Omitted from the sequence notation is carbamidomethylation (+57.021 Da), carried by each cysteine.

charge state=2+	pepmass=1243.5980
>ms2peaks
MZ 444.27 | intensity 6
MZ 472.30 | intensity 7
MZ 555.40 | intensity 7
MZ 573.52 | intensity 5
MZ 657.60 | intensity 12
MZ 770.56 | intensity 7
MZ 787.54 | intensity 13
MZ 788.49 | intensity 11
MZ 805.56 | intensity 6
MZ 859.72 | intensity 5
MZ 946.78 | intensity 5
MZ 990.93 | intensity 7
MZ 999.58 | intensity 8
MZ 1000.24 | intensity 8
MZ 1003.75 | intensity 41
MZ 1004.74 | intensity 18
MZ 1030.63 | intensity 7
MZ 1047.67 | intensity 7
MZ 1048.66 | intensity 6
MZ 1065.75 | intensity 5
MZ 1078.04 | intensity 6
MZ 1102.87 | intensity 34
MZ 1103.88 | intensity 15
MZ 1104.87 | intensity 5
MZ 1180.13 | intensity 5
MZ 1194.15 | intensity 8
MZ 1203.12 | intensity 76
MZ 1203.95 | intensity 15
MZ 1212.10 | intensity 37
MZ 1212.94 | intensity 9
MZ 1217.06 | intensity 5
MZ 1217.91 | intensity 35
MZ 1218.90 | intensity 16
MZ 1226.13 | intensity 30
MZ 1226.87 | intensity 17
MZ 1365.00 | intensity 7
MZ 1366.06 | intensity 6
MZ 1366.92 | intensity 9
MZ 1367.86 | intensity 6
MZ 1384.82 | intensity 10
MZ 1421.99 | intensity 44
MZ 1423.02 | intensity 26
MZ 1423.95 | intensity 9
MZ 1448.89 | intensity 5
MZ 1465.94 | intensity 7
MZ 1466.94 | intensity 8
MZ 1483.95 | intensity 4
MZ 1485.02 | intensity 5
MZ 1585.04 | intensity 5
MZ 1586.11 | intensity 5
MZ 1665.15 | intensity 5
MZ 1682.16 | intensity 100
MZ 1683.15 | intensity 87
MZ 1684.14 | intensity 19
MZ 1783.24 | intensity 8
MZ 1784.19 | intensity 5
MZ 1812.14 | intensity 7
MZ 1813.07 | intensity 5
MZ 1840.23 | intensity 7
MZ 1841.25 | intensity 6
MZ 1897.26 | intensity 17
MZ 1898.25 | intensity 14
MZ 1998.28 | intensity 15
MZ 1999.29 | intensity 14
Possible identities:
1. QGM(ox)GVTGGTPYGFDVGSSDQGLVLK 99%
Modified residues: oxidation on M3
Calculated monoisotopic mass: 2485.1795 Da
Precursor error: +0.8 ppm
Cleavages seen: 14 of 24
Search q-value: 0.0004
Taxon: Selaginella moellendorffii
Order not fixed by the main ion series: Q1-V5, S18-D19, Q20-K25
Peak identities: 472.30 [b5-NH3]; 573.52 [b6-NH3]; 657.60 [y6]; 787.54 [b9-H2O]; 805.56 [b9]; 859.72 [y8]; 946.78 [y9]; 1003.75 [y10]; 1004.74 [y10 iso1]; 1047.67 [b11-H2O]; 1065.75 [b11]; 1102.87 [y11]; 1103.88 [y11 iso1]; 1217.91 [y12]; 1218.90 [y12 iso1]; 1365.00 [y13]; 1366.06 [y13 iso1]; 1366.92 [b14-H2O]; 1384.82 [b14]; 1421.99 [y14]; 1423.02 [y14 iso1]; 1465.94 [b15-H2O]; 1466.94 [b15-NH3]; 1483.95 [b15]; 1585.04 [y15]; 1586.11 [y15 iso1]; 1665.15 [y16-NH3]; 1682.16 [y16]; 1683.15 [y16 iso1]; 1783.24 [y17]; 1784.19 [y17 iso1]; 1812.14 [b19-H2O]; 1840.23 [y18]; 1841.25 [y18 iso1]; 1897.26 [y19]; 1898.25 [y19 iso1]; 1998.28 [y20]; 1999.29 [y20 iso1]

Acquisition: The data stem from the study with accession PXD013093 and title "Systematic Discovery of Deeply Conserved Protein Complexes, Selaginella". The sample was sourced from Selaginella moellendorffii. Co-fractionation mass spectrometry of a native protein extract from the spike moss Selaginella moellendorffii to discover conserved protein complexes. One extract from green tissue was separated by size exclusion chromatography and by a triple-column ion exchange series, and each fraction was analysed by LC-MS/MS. Sample details: run type: fraction series; material: green tissue; extract: native protein extract, size exclusion chromatography; fraction: SEC fraction 33. Digestion was done with trypsin. The experiment used Orbitrap Fusion Lumos as its mass spectrometer. Low-resolution MS/MS; allow 0.5 m/z on fragment masses.